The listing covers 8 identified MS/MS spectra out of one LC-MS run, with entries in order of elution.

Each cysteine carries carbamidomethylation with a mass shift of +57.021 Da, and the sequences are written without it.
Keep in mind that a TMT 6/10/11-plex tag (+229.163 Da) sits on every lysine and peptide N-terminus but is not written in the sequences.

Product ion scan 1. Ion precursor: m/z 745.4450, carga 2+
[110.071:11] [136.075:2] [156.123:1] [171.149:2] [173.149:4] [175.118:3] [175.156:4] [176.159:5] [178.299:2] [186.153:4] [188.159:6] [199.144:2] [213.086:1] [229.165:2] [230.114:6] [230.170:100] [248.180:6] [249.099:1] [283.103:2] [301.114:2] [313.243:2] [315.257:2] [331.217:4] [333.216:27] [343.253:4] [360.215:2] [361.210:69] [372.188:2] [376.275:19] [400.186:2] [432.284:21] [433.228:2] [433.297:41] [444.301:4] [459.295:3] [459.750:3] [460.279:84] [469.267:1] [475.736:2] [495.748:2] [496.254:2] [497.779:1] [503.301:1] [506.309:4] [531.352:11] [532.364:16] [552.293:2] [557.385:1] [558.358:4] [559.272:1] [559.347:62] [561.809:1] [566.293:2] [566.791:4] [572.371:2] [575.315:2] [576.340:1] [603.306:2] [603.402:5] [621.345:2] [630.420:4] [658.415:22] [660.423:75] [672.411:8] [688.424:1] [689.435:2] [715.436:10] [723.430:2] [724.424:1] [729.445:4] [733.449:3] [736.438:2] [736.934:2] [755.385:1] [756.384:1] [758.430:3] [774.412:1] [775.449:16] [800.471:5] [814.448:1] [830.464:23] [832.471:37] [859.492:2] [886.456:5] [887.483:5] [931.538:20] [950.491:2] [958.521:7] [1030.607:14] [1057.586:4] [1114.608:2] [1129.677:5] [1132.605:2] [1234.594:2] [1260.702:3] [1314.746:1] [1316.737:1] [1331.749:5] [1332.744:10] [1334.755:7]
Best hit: MVDQQLLGK
Est. probability: 90%
Peak identities: 230.170 [tag ion], 333.216 [a1], 361.210 [b1], 376.275 [y1], 432.284 [a2], 433.297 [y2], 460.279 [b2], 736.438 [precursor-H2O²⁺], 736.934 [precursor-NH3²⁺], 1030.607 [y7], 1057.586 [b7], 1114.608 [b8], 1129.677 [y8]

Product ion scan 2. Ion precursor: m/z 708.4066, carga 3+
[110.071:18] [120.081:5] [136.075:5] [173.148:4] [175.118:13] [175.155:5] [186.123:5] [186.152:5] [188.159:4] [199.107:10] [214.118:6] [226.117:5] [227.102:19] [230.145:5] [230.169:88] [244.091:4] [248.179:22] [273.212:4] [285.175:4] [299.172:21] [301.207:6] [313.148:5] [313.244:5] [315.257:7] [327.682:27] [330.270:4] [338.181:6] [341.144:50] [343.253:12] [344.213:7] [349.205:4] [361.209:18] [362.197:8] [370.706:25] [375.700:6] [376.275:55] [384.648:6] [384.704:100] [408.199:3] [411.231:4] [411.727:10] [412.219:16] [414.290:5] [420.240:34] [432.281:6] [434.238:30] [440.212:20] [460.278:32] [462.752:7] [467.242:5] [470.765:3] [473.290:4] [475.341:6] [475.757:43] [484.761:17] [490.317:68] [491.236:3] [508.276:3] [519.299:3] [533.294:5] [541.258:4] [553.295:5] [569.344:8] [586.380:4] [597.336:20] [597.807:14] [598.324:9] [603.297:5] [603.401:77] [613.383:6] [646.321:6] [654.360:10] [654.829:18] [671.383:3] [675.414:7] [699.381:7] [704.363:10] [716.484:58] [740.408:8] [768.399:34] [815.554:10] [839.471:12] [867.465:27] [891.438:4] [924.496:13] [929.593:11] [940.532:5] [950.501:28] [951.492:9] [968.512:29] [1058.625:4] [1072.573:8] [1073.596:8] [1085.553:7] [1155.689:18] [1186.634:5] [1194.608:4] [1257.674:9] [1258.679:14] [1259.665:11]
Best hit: MVHGNVTPENVILNK
Est. probability: 99%
Peak identities: 110.071 [Imm-H], 186.123 [int. NV-CO], 199.107 [int. TP], 214.118 [int. NV], 227.102 [int. PE], 230.169 [tag ion], 244.091 [int. EN], 299.172 [b3²⁺], 327.682 [b4²⁺], 341.144 [int. PEN], 361.209 [b1], 375.700 [b5-H2O²⁺], 376.275 [y1], 384.704 [b5²⁺], 408.199 [int. VHGN], 412.219 [int. NVTP], 432.281 [a2], 434.238 [b6²⁺], 440.212 [int. PENV], 460.278 [b2], 473.290 [y2-NH3], 475.757 [b7-H2O²⁺], 484.761 [b7²⁺], 490.317 [y2], 553.295 [int. PENVI], 569.344 [a3], 586.380 [y3-NH3], 597.336 [b3], 597.807 [b9²⁺], 603.401 [y3], 646.321 [b10-NH3²⁺], 654.360 [b4], 654.829 [b10²⁺], 704.363 [b11²⁺], 716.484 [y4], 740.408 [a5], 768.399 [b5], 815.554 [y5], 839.471 [a6], 867.465 [b6], 929.593 [y6], 950.501 [b7-H2O], 951.492 [b7-NH3], 968.512 [b7], 1155.689 [y8], 1194.608 [b9]

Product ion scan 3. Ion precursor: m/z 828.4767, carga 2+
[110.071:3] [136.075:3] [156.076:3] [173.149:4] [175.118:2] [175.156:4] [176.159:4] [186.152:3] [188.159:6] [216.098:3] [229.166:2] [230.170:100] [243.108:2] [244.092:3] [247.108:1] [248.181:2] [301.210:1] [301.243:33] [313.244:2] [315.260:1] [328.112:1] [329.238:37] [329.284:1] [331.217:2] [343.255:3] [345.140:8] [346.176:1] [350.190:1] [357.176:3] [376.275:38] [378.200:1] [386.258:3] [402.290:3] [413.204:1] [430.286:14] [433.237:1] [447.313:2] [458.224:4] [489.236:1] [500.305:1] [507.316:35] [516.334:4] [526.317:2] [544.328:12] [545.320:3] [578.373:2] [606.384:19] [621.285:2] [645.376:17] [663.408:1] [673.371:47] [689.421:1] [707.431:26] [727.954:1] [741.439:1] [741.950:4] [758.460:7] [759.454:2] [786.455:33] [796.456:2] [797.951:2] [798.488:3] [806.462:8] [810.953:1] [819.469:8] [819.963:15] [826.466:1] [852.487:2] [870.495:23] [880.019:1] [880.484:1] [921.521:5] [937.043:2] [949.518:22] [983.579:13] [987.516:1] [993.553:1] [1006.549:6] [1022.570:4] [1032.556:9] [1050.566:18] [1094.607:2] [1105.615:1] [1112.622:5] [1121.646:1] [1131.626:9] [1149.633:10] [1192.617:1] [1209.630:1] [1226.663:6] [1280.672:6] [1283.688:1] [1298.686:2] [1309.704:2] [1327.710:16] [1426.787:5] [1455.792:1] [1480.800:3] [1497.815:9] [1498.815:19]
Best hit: VTNELYTVMK
Est. probability: 99%
Peak identities: 136.075 [Imm-Y], 216.098 [int. TN], 230.170 [tag ion], 244.092 [int. NE], 301.243 [a1], 329.238 [b1], 345.140 [int. TNE], 357.176 [int. NEL], 376.275 [y1], 378.200 [int. LYT], 402.290 [a2], 430.286 [b2], 458.224 [int. TNEL], 507.316 [y2], 516.334 [a3], 526.317 [b3-H2O], 544.328 [b3], 606.384 [y3], 645.376 [a4], 673.371 [b4], 689.421 [y4-H2O], 707.431 [y4], 758.460 [a5], 786.455 [b5], 819.469 [precursor-H2O²⁺], 819.963 [precursor-NH3²⁺], 852.487 [y5-H2O], 870.495 [y5], 921.521 [a6], 949.518 [b6], 983.579 [y6], 1022.570 [a7], 1032.556 [b7-H2O], 1050.566 [b7], 1094.607 [y7-H2O], 1112.622 [y7], 1121.646 [a8], 1131.626 [b8-H2O], 1149.633 [b8], 1209.630 [y8-NH3], 1226.663 [y8], 1280.672 [b9], 1309.704 [y9-H2O], 1327.710 [y9]

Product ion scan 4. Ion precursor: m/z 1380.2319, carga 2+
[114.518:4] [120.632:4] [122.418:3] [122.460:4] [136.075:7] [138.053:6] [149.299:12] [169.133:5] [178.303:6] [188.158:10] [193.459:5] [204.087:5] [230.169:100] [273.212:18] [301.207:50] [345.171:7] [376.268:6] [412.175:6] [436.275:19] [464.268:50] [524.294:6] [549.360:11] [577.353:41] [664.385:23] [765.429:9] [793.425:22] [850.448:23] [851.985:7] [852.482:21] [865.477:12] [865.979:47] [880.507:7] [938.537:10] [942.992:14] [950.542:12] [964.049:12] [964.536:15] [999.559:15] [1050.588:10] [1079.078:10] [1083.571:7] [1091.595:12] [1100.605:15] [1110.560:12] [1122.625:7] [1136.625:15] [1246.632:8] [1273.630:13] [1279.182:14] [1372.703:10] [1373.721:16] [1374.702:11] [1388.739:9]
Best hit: AYLSEGPYYVKPVATTAVEGAD
Est. probability: 90%
Peak identities: 136.075 [Imm-Y], 230.169 [tag ion], 273.212 [a1], 301.207 [b1], 436.275 [a2], 464.268 [b2], 549.360 [a3], 577.353 [b3], 664.385 [b4], 765.429 [a5], 793.425 [b5], 850.448 [b6], 865.477 [b11²⁺], 880.507 [int. PYYVK], 1091.595 [b16-NH3²⁺], 1110.560 [b8], 1273.630 [b9], 1372.703 [b10]

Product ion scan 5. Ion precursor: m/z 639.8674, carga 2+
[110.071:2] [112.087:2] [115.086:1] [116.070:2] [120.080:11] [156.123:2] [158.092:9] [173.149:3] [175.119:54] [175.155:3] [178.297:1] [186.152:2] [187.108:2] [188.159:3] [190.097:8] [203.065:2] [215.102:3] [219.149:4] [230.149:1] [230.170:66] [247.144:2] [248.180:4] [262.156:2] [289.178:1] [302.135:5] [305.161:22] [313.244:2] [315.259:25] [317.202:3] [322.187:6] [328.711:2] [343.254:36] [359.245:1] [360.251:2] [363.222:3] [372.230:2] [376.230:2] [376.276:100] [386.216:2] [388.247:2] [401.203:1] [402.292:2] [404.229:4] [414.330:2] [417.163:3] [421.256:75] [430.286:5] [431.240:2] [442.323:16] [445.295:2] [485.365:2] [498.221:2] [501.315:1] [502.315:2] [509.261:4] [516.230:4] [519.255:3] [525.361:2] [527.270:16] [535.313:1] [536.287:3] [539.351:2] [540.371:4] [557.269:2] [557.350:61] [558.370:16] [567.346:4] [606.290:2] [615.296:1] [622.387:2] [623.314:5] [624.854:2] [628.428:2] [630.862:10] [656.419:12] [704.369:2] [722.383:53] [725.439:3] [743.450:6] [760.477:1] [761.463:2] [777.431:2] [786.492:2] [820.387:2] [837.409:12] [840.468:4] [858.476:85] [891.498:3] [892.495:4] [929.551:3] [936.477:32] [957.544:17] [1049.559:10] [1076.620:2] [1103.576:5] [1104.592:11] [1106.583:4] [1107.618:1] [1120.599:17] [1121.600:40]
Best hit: IVDVSDVFR
Est. probability: 99%
Peak identities: 112.087 [Imm-R-NH3], 120.080 [Imm-F], 158.092 [y1-NH3], 175.119 [y1], 187.108 [int. VS], 203.065 [int. SD], 215.102 [int. VD], 219.149 [int. VF-CO], 230.170 [tag ion], 247.144 [int. VF], 302.135 [int. DVS], 305.161 [y2-NH3], 315.259 [a1], 322.187 [y2], 343.254 [b1], 401.203 [int. VDVS], 404.229 [y3-NH3], 414.330 [a2], 417.163 [int. DVSD], 421.256 [y3], 442.323 [b2], 519.255 [y4-NH3], 536.287 [y4], 557.350 [b3], 606.290 [y5-NH3], 623.314 [y5], 630.862 [precursor-H2O²⁺], 656.419 [b4], 704.369 [y6-H2O], 722.383 [y6], 725.439 [b5-H2O], 743.450 [b5], 820.387 [y7-NH3], 837.409 [y7], 840.468 [b6-H2O], 858.476 [b6], 929.551 [a7], 936.477 [y8], 957.544 [b7]

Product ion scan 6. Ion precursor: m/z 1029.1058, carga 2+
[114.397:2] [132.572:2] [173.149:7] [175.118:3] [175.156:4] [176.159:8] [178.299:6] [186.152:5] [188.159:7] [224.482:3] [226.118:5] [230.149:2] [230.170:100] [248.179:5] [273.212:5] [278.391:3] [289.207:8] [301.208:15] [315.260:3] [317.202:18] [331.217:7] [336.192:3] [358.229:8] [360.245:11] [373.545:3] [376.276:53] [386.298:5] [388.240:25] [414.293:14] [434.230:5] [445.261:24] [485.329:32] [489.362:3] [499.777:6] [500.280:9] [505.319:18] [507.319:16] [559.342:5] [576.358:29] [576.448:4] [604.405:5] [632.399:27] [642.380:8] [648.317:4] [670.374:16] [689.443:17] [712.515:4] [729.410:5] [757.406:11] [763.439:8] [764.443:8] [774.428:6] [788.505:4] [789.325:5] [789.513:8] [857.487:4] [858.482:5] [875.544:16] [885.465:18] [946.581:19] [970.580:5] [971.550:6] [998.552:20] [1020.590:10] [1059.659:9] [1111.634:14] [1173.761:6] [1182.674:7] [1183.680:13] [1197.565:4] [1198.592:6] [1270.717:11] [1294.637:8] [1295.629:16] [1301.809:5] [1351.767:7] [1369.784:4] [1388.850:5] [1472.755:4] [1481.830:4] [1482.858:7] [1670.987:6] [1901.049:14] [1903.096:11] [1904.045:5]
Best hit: SAGPQSQLLASVIAEK
Est. probability: 99%
Peak identities: 226.118 [int. PQ], 230.170 [tag ion], 289.207 [a1], 317.202 [b1], 360.245 [a2], 376.276 [y1], 388.240 [b2], 445.261 [b3], 505.319 [y2], 576.358 [y3], 642.380 [a5], 670.374 [b5], 689.443 [y4], 729.410 [a6], 757.406 [b6], 788.505 [y5], 875.544 [y6], 885.465 [b7], 946.581 [y7], 998.552 [b8], 1020.590 [precursor-NH3²⁺], 1059.659 [y8], 1111.634 [b9], 1182.674 [b10]

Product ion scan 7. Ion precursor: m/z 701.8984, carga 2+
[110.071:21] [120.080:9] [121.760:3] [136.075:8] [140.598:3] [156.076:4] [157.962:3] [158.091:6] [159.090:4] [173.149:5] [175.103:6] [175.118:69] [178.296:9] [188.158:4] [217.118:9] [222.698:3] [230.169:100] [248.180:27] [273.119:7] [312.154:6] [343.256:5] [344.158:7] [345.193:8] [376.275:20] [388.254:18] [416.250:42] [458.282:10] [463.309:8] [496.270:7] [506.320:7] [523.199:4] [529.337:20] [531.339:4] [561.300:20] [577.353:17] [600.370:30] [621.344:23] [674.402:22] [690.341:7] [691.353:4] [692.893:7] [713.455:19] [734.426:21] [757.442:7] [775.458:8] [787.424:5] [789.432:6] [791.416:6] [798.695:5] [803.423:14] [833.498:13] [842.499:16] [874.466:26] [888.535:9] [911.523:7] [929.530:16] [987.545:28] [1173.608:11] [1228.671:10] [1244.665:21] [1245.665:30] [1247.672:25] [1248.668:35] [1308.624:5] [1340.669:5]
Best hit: WIAIESLADR
Est. probability: 99%
Peak identities: 158.091 [y1-NH3], 159.090 [Imm-W], 175.118 [y1], 230.169 [tag ion], 273.119 [y2-NH3], 344.158 [y3-NH3], 388.254 [a1], 416.250 [b1], 529.337 [b2], 561.300 [y5], 600.370 [b3], 690.341 [y6], 692.893 [precursor-H2O²⁺], 713.455 [b4], 803.423 [y7], 842.499 [b5], 874.466 [y8], 911.523 [b6-H2O], 929.530 [b6], 987.545 [y9], 1228.671 [b9]

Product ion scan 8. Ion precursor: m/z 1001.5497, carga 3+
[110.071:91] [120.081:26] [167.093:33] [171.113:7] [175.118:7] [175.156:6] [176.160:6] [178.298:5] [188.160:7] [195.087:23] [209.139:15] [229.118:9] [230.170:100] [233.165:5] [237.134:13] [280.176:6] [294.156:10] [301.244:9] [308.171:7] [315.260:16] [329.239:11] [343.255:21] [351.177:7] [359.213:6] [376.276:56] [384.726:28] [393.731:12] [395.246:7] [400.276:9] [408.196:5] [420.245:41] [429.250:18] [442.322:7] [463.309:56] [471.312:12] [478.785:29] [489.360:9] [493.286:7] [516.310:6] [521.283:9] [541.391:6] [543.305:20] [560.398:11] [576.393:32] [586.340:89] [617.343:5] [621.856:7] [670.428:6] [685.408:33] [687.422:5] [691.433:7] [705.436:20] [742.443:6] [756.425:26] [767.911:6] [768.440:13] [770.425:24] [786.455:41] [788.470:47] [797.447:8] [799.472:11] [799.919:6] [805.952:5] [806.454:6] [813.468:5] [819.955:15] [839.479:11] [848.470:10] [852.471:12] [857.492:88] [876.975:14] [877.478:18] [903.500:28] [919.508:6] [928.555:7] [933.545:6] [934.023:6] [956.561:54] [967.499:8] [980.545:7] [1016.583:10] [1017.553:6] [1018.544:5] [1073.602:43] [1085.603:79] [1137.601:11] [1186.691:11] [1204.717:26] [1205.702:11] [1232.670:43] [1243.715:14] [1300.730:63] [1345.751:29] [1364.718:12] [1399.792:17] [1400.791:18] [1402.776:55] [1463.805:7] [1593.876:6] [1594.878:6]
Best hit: LGADVTAVEFLGHVGGIGIDM[+15.9949]EISK
Est. probability: 99%
Peak identities: 110.071 [Imm-H], 120.081 [Imm-F], 167.093 [int. GH-CO], 171.113 [int. AV], 195.087 [int. GH], 209.139 [int. HV-CO], 229.118 [int. VE], 230.170 [tag ion], 237.134 [int. HV], 294.156 [int. GHV], 308.171 [int. LGH], 315.260 [a1], 343.255 [b1], 351.177 [int. GHVG], 376.276 [y1], 400.276 [b2], 463.309 [y2], 471.312 [b3], 576.393 [y3], 586.340 [b4], 685.408 [b5], 687.422 [y4-H2O], 705.436 [y4], 768.440 [b6-H2O], 770.425 [b13²⁺], 786.455 [b6], 788.470 [y5-CH4SO], 819.955 [b14²⁺], 839.479 [b7-H2O], 848.470 [b15²⁺], 852.471 [y5], 857.492 [b7], 876.975 [b16²⁺], 877.478 [y15-NH3²⁺], 903.500 [y6-CH4SO], 956.561 [b8], 967.499 [y6], 1016.583 [y7-CH4SO], 1073.602 [y8-CH4SO], 1085.603 [b9], 1137.601 [y8], 1186.691 [y9-CH4SO], 1232.670 [b10], 1243.715 [y10-CH4SO], 1300.730 [y11-CH4SO], 1345.751 [b11], 1364.718 [y11], 1399.792 [y12-CH4SO], 1400.791 [y12-CH4SO M+1], 1402.776 [b12], 1463.805 [y12], 1593.876 [y14-CH4SO], 1594.878 [y14-CH4SO M+1]

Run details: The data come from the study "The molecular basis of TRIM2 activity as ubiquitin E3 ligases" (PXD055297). Organisms in this study: Homo sapiens and Mus musculus. Recorded for this sample: method: TMT isobaric labelling, high pH reversed-phase fractionation, nanoLC-MS/MS DDA; fraction: fraction 3. The protease here was trypsin. Fragmentation used: HCD.